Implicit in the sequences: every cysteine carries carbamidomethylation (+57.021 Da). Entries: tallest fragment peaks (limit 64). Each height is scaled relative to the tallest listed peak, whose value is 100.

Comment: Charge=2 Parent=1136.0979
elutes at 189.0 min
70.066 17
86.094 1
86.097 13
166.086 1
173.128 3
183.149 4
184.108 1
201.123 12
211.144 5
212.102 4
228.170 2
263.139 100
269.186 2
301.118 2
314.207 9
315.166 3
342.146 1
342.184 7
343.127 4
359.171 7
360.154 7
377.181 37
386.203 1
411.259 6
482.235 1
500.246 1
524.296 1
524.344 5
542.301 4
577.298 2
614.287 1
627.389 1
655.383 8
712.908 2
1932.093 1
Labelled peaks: 166.09 = y1, 263.14 = y2, 377.18 = y3, 577.30 = y5, 201.12 = b2, 314.21 = b3, 411.26 = b4, 524.34 = b5, 655.38 = b6, 359.17 = y3-18, 360.15 = y3-17, 173.13 = a2, 627.39 = a6, 183.15 = int(IP-28), 184.11 = int(NP-28), 211.14 = int(IP), 212.10 = int(NP), 315.17 = int(SIN), 342.18 = int(PIM), 386.20 = int(NASI), 70.07 = imm(P), 86.10 = imm(L/I)
Putative peptide: SLIPIMPWGSSIINNASINPF (probable)
Calculated mass: 2270.1769 Da
Share of listed intensity explained: 92%
Protein match: Glucose and ribitol dehydrogenase (CNAG_00984, J9VLN0)
Protein's organism: Cryptococcus neoformans
Precursor neutral mass: 2270.181 Da
Order not fixed by the main ion series: S1-L2, P7-A16, S17-I18

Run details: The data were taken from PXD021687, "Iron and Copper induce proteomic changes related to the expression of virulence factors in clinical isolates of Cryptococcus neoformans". Sample: Cryptococcus neoformans VNI. Sample details: strain: clinical isolate 2807 (VNI); material: cytoplasmic protein extract of yeast cells; medium: minimal medium. The protease used was trypsin. Instrument used: Q Exactive HF.